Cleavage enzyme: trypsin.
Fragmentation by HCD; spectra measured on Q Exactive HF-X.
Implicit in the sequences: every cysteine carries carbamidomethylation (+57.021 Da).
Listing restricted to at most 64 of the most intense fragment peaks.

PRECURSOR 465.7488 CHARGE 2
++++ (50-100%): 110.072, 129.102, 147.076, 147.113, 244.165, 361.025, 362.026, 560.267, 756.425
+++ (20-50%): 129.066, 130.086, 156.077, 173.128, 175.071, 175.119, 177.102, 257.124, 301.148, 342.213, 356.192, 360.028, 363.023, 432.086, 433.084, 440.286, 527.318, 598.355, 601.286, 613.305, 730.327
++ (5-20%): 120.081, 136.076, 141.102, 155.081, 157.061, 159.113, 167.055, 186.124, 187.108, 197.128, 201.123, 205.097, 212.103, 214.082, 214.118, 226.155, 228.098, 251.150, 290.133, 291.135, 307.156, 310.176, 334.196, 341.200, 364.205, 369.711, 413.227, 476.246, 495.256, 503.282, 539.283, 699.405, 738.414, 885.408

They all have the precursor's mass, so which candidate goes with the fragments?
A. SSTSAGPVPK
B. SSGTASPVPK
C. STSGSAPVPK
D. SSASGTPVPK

SSGTASPVPK, choice B. b and y ions that find a matching peak: 5 for A, 8 for B, 4 for C and 6 for D.

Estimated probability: 99%
Peak assignments:
mz,ion
129.102,y1-18
130.086,y1-17
147.076,a2
147.113,y1
157.061,b2-18
175.071,b2
214.082,b3-18
226.155,y2-18
244.165,y2
341.200,y7-18^2
369.711,y8-18^2
413.227,y9-18^2
440.286,y4
527.318,y5
598.355,y6
699.405,y7
738.414,y8-18
756.425,y8